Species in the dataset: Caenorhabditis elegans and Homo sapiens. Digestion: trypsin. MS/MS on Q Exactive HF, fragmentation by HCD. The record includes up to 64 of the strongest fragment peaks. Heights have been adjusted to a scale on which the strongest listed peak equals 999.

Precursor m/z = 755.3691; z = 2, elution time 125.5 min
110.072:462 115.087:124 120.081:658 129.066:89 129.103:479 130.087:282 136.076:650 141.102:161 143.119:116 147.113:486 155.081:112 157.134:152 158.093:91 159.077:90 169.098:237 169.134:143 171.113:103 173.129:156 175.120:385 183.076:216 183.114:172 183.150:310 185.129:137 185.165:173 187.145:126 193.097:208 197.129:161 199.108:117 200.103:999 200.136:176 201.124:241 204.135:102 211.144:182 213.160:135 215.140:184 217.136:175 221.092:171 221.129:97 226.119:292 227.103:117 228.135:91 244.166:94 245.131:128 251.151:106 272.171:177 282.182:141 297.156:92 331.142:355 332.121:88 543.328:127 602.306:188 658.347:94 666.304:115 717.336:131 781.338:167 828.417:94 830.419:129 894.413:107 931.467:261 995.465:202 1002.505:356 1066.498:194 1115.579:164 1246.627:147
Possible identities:
  AQMLATLDVM[+15.9949]MGGR, probability 0.60
  AQMLATLDVMM[+15.9949]GGR, probability 0.40
Observed mass: 1508.724 Da
Explained peaks (top candidate):
158.093 → y1-NH3+
175.120 → y1+
183.076 → b2-NH3+
200.103 → b2+
331.142 → b3+
602.306 → y6-CH4SO+
666.304 → y6+
717.336 → y7-CH4SO+
781.338 → y7+
830.419 → y8-CH4SO+
894.413 → y8+
931.467 → y9-CH4SO+
995.465 → y9+
1002.505 → y10-CH4SO+
1066.498 → y10+
1115.579 → y11-CH4SO+
1246.627 → y12-CH4SO+